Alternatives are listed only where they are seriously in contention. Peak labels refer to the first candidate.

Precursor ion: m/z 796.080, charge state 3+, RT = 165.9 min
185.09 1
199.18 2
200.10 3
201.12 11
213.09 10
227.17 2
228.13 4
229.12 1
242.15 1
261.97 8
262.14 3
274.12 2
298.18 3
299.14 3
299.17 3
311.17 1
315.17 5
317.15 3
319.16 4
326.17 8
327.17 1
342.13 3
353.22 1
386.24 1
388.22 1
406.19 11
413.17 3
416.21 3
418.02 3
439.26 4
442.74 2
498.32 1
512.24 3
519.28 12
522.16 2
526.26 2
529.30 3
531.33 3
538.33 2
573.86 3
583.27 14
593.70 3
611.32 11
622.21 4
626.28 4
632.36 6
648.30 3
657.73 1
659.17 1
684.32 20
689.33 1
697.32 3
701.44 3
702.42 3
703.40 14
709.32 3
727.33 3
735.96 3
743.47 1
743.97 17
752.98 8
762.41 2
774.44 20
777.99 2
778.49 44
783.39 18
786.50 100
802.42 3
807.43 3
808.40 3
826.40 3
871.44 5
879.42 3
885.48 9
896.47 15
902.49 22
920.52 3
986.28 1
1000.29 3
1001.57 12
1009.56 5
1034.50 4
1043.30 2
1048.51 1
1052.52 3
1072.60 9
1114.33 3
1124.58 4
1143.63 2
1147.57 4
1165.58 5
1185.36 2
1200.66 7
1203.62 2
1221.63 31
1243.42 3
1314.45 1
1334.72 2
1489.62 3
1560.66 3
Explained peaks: [(262.14, "y2"), (299.14, "b4-H2O"), (317.15, "b4"), (326.17, "int(LPD)"), (388.22, "a5"), (416.21, "b5"), (439.26, "int(LPDI)"), (526.26, "y4"), (529.30, "b6"), (538.33, "int(PDILV)"), (583.27, "y5"), (611.32, "y11++"), (684.32, "y6"), (689.33, "b7"), (783.39, "y7"), (802.42, "b8"), (871.44, "b9-H2O"), (896.47, "y8"), (1009.56, "y9"), (1034.50, "b10-H2O"), (1052.52, "b10"), (1124.58, "y10"), (1147.57, "b11-H2O"), (1165.58, "b11"), (1203.62, "y11-H2O"), (1221.63, "y11"), (1334.72, "y12")]
Plausible peptides:
- ASSAVLC(cam)LSYLPDILVTGTYDK, 0.99
From protein: F-box/WD repeat-containing protein 9 (FBXW9, Q5XUX1)
Measured neutral mass: 2385.218 Da
Order taken from the database: A1-A4, S9-Y10, T19-Y20, D21-K22

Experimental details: Sample species: Homo sapiens. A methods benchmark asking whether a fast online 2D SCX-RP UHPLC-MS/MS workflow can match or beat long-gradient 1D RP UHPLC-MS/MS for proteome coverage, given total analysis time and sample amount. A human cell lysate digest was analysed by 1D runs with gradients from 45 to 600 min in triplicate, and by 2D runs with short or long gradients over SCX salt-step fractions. The sample: run type: fraction series; material: cell lysate tryptic digest; method: 2D SCX-RP UHPLC-MS/MS, long gradients; fraction: SCX 10 mM salt step. The protease here was trypsin. Peptides were fragmented with HCD.